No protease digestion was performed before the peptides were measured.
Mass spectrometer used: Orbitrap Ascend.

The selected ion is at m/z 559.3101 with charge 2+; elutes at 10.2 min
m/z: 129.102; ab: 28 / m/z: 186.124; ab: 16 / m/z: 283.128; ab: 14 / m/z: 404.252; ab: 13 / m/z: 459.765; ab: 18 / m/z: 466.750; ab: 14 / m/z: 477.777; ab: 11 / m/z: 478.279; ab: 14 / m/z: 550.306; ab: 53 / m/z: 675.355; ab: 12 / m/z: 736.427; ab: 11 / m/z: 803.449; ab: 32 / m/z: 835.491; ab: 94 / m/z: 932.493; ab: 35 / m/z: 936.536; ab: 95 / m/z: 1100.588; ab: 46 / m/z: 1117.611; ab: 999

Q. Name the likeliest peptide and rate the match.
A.
1. GKEKRHVTY: 0.99

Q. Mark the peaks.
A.
186.124 → b2
283.128 → y2
459.765 → b8-18^2
466.750 → y7^2
550.306 → precursor-18^2
675.355 → y5
736.427 → b6
803.449 → y6
835.491 → b7
932.493 → y7
936.536 → b8
1117.611 → precursor

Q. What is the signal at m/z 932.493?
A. mz=932.493; ion=y7; description=the last 7 residues (EKRHVTY), charge 1+